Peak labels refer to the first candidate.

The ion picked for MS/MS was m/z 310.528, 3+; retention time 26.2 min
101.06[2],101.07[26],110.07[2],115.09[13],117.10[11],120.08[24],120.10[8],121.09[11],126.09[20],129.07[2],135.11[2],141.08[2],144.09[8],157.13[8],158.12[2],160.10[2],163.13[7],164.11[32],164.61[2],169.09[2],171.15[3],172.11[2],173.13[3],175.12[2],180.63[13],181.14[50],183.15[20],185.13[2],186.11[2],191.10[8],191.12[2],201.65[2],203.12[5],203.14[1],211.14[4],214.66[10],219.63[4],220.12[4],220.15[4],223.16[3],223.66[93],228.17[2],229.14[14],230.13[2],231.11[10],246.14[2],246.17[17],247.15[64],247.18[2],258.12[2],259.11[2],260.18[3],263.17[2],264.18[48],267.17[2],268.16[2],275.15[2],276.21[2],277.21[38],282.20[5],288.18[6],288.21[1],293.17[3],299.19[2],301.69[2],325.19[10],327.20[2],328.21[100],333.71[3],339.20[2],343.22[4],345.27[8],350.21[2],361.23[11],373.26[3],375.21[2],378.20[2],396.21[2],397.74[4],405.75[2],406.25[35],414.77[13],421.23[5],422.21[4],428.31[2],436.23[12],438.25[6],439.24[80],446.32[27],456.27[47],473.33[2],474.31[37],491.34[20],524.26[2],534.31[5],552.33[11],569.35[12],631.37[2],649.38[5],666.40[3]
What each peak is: 181.14 y1 +R(+6), 328.21 y2 +F, 164.61 y2++, 456.27 y3 +Q, 569.35 y4 +L, 666.40 y5 +P, 333.71 y5++, 414.77 y6++ +R(+6), 264.18 b2 +TR(+6), 361.23 b3 +P, 474.31 b4 +L, 301.69 b5++ +Q, 163.13 y1-H2O, 164.11 y1-NH3, 438.25 y3-H2O, 439.24 y3-NH3, 220.12 y3-NH3++, 552.33 y4-NH3, 649.38 y5-NH3, 325.19 y5-NH3++, 406.25 y6-NH3++, 246.17 b2-H2O, 247.15 b2-NH3, 343.22 b3-H2O, 172.11 b3-H2O++, 446.32 a4, 183.15 internal PL-CO, 211.14 internal PL, 260.18 internal R(+6)P, 339.20 internal PLQ, 373.26 internal R(+6)PL, 101.07 Imm-Q, 120.08 Imm-F
Suggested sequence: TR(+6)PLQFR(+6) - 99%
Modified residues: a heavy SILAC label on R2 and a heavy SILAC label on R7; Molecular formula: C29[13C]12H68N14O10; Calculated mass: 928.5645 Da; Share of listed intensity explained: 63%; Backbone bonds with an ion: 6 of 6; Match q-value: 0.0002; Protein's organism: Homo sapiens; Observed mass: 928.562 Da; Residues whose order the peaks leave open: none

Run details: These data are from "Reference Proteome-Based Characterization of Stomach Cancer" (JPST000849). Derived from Homo sapiens. Quantitative proteomic characterization of stomach (gastric) cancer cell lines using a SILAC-labelled reference proteome as an internal standard. Several gastric cancer cell lines (SNU-1, SNU-5, SNU-16, MKN-45, MKN-74) were analysed with replicates and peptide fractionation. Protease for the digest: trypsin. Fragmentation by HCD; spectra measured on Q Exactive.